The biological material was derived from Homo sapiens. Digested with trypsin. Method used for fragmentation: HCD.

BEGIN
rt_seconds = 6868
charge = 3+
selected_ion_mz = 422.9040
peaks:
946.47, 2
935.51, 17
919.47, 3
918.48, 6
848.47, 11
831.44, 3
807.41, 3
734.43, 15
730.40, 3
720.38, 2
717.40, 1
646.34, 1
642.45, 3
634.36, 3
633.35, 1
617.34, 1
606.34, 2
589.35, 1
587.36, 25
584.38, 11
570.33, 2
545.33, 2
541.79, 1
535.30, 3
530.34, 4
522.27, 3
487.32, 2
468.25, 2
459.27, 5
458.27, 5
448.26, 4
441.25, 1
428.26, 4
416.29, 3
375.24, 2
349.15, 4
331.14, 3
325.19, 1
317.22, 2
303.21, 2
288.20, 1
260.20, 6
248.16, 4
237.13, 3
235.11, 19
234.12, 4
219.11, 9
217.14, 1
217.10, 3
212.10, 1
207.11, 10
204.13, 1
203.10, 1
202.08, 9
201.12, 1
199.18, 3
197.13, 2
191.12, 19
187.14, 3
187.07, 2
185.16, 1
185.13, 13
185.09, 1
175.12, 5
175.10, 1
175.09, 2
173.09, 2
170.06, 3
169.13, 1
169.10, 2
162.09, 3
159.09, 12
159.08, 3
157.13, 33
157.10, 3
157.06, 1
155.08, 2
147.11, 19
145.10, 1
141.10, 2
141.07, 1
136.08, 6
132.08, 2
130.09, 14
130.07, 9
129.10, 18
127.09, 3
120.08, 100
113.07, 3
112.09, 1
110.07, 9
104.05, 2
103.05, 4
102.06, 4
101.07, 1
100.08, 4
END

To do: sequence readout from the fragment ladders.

The precursor at m/z 422.9040 with charge 3+ has a neutral mass of 1265.690 Da.

y ladder, read from the C-terminal end, beginning with water plus a proton (19.018):
y1 147.11: +128.09 = K
y2 303.21: +156.10 = R
y3 416.29: +113.08 = L/I
y4 530.34: +114.05 = N
y5 587.36: +57.02 = G
y6 734.43: +147.07 = F
y7 848.47: +114.04 = N
y8 935.51: +87.04 = S
The whole peptide (MH+) lies 331.19 above the last y ion, matching unidentified residues

Together the steps give <331.19>SNFGNLRK, with each open stretch written as its mass. Leu and Ile weigh the same, so both are written L.

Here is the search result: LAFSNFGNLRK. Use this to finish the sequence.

LAF accounts for the 331.19 gap (calc. 331.190).
The peptide's calculated mass is 1265.688 Da.

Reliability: firm, 99%
Annotation:
112.09	R-NH3 immonium
120.08	F immonium
129.10	y1-H2O
130.09	y1-NH3
147.11	y1
157.13	a2
185.13	b2
191.12	int. AF-CO
202.08	int. SN
207.11	int. FS-CO
217.10	int. FS-H2O
219.11	int. AF
235.11	int. FS
303.21	y2
331.14	int. FSN-H2O
349.15	int. FSN
416.29	y3
468.25	y8²⁺
530.34	y4
541.79	y9²⁺
570.33	y5-NH3
587.36	y5
717.40	y6-NH3
734.43	y6
831.44	y7-NH3
848.47	y7
918.48	y8-NH3
935.51	y8
946.47	b9-H2O